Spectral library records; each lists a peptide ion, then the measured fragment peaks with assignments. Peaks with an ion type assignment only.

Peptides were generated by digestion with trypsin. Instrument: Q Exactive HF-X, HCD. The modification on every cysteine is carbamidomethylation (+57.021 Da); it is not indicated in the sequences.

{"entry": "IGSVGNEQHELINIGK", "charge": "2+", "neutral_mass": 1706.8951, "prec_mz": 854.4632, "peak_list": {"129.10": [21, "y1-H2O"], "147.11": [19, "y1"], "171.12": [12, "b2"], "186.13": [15, "y2-H2O"], "204.14": [100, "y2"], "228.14": [12, "internal IN"], "240.14": [17, "b3-H2O"], "258.15": [24, "b3"], "317.22": [43, "y3"], "339.21": [14, "b4-H2O"], "414.24": [13, "b5"], "431.27": [71, "y4"], "544.35": [25, "y5"], "582.79": [12, "b11 2+"], "639.33": [10, "b12 2+"], "657.44": [19, "y6"], "676.36": [34, "y12 2+"], "696.36": [27, "b13 2+"], "725.90": [22, "y13 2+"], "752.90": [9, "b14 2+"], "769.41": [30, "y14 2+"], "786.49": [16, "y7"], "789.41": [10, "y15-NH3 2+"], "797.92": [34, "y15 2+"], "845.46": [28, "prec-H2O 2+"], "845.96": [50, "prec-NH3 2+"], "922.45": [13, "b9"], "923.55": [26, "y8"], "1164.58": [31, "b11"], "1180.65": [11, "y10"], "1277.66": [36, "b12"], "1294.69": [9, "y11"], "1351.71": [31, "y12"], "1391.71": [25, "b13"], "1504.80": [20, "b14"]}}
Match probability: 0.99